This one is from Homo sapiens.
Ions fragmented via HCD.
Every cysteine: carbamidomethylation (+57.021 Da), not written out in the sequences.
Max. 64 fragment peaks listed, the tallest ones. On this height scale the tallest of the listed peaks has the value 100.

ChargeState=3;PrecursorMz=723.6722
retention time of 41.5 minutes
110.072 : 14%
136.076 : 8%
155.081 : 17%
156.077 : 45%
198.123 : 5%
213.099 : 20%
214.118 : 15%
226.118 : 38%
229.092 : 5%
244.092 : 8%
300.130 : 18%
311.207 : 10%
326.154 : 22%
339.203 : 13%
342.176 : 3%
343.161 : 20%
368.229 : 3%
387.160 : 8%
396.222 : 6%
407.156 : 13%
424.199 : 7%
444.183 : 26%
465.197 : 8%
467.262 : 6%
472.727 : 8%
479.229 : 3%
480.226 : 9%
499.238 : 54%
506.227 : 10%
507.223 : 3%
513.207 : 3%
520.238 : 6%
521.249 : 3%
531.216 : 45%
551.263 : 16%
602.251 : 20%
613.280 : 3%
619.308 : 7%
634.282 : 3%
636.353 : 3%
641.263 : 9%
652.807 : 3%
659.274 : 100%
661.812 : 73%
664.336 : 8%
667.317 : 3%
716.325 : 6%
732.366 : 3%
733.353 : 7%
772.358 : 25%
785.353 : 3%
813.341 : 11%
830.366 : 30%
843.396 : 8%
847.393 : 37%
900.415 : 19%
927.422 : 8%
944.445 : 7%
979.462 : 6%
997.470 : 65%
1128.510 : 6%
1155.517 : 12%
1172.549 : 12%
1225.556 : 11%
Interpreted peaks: 156.077 y1 +H; 213.099 y2 +G; 300.130 y3 +S; 387.160 y4 +S; 444.183 y5 +G; 531.216 y6 +S; 602.251 y7 +A; 659.274 y8 +G; 772.358 y9 +L; 843.396 y10 +A; 900.415 y11 +G; 997.470 y12 +P; 499.238 y12^2; 1128.510 y13 +M; 1225.556 y14 +P; 613.280 y14^2; 661.812 y15^2 +P; 214.118 b2 +VN; 343.161 b3 +E; 506.227 b4 +Y; 619.308 b5 +L; 733.353 b6 +N; 847.393 b7 +N; 944.445 b8 +P; 1172.549 b10 +PM; 513.207 y6-H2O; 641.263 y8-H2O; 979.462 y12-H2O; 652.807 y15-H2O^2; 716.325 b6-NH3; 830.366 b7-NH3; 927.422 b8-NH3; 1155.517 b10-NH3; 155.081 int PG; 226.118 int PGA; 229.092 int NN; 244.092 int NE; 326.154 int PPM; 339.203 int PGAL; 342.176 int LNN; 396.222 int PGALG; 407.156 int NEY; 467.262 int PGALGA; 480.226 int PPMPG; 520.238 int NEYL; 551.263 int PPMPGA; 110.072 imm(H); 136.076 imm(Y)
Shortlist:
#1 VNEYLNNPPMPGALGASGSSGH | 99%
Elemental formula: C92H141N27O32S
Theoretical neutral mass: 2167.9957 Da
Precursor mass error: -0.4 ppm
Share of listed intensity explained: 92%
From protein: Proteasomal ubiquitin receptor ADRM1 (ADRM1, Q16186)
Species: Homo sapiens